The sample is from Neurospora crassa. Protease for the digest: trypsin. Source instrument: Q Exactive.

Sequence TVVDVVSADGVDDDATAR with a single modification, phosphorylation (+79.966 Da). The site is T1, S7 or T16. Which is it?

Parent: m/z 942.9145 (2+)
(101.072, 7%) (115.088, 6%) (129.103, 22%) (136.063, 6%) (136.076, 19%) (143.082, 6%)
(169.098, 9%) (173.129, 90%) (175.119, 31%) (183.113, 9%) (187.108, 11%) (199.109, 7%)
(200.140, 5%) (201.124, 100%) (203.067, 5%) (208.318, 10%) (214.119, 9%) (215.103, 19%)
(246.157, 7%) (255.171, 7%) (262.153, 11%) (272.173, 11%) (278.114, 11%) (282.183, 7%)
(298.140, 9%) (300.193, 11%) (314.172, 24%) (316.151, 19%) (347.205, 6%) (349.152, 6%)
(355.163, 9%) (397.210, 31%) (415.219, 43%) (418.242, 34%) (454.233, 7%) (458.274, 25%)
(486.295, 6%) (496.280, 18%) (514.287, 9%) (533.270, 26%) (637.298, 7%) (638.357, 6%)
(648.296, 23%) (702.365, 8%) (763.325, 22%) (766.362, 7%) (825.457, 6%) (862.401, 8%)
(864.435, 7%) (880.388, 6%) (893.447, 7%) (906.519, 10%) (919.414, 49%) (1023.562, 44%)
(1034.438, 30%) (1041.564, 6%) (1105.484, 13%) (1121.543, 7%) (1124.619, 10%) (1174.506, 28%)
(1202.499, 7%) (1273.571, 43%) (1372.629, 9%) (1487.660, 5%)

Looking at b2 at 201.124, b3 at 300.193 and b4 at 415.219, the match is with S7, not with T1. When tested against y4 at 418.242, y9 at 919.414 and y10 at 1034.438, the placement at S7 holds and the placement at T16 does not. The modification lies on S7, hence TVVDVVS(+79.97)ADGVDDDATAR.

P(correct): 99%
Fragment annotation: {"173.129": "a2", "175.119": "y1", "183.113": "b2-H2O", "187.108": "int(VD-CO)", "201.124": "b2", "215.103": "int(VD)", "246.157": "y2", "282.183": "b3-H2O", "300.193": "b3", "314.172": "int(VVD)", "347.205": "y3", "397.210": "b4-H2O", "415.219": "b4", "418.242": "y4", "486.295": "a5", "496.280": "b5-H2O", "514.287": "b5", "533.270": "y5", "648.296": "y6", "763.325": "y7", "862.401": "y8", "919.414": "y9", "1034.438": "y10", "1105.484": "y11", "1174.506": "y12-H3PO4", "1273.571": "y13-H3PO4", "1372.629": "y14-H3PO4", "1487.660": "y15-H3PO4"}